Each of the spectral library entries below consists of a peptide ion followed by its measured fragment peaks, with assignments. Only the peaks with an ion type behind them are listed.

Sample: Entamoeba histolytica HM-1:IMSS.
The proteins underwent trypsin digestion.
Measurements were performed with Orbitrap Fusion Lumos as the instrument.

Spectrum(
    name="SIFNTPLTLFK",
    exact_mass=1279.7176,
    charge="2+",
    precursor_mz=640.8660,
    peakList=[(147.113, 8, "y(1)"), (173.128, 100, "a(2)"), (183.149, 2, "int(PL-CO)"), (201.123, 28, "b(2)"), (211.144, 3, "int(PL)"), (215.138, 2, "int(LT)"), (216.098, 4, "int(NT)"), (233.166, 3, "int(IF-CO)"), (234.124, 2, "int(FN-CO)"), (261.159, 2, "int(IF)"), (262.119, 12, "int(FN)"), (276.172, 1, "y(2)-H2O"), (294.181, 13, "y(2)"), (312.191, 7, "int(TPL)"), (348.192, 2, "b(3)"), (359.729, 3, "y(6)^2"), (363.166, 4, "int(FNT)"), (401.245, 5, "y(7)-H2O^2"), (407.266, 8, "y(3)"), (413.238, 1, "int(TPLT)"), (425.277, 3, "int(PLTL)"), (458.269, 4, "y(8)-H2O^2"), (508.312, 12, "y(4)"), (531.807, 1, "y(9)-H2O^2"), (572.344, 3, "int(PLTLF)"), (621.398, 2, "y(5)"), (700.438, 2, "y(6)-H2O"), (718.449, 36, "y(6)"), (801.485, 3, "y(7)-H2O"), (819.496, 13, "y(7)"), (915.528, 4, "y(8)-H2O"), (916.515, 7, "y(8)-NH3"), (933.539, 16, "y(8)"), (1062.595, 3, "y(9)-H2O"), (1063.590, 6, "y(9)-NH3"), (1080.608, 25, "y(9)")]
)
Probability correct: 99%

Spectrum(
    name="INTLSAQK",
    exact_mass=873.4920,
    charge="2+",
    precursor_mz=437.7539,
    peakList=[(101.071, 20, "Imm-Q"), (129.102, 79, "y(1)-H2O"), (130.086, 28, "y(1)-NH3"), (147.113, 52, "y(1)"), (159.076, 11, "int(SA)"), (187.144, 22, "int(TL-CO)"), (200.139, 22, "a(2)"), (211.108, 24, "b(2)-NH3"), (215.139, 13, "int(TL)"), (216.098, 12, "int(NT)"), (228.134, 48, "b(2)"), (257.161, 19, "y(2)-H2O"), (258.145, 38, "y(2)-NH3"), (275.171, 27, "y(2)"), (287.135, 9, "int(SAQ)"), (311.171, 21, "b(3)-H2O"), (329.182, 17, "b(3)"), (346.208, 29, "y(3)"), (372.206, 13, "y(7)-H2O^2"), (416.213, 10, "y(4)-NH3"), (433.241, 82, "y(4)"), (546.324, 33, "y(5)"), (629.362, 7, "y(6)-H2O"), (647.371, 100, "y(6)"), (743.402, 31, "y(7)-H2O"), (744.389, 45, "y(7)-NH3"), (761.413, 99, "y(7)")]
)
Probability correct: 99%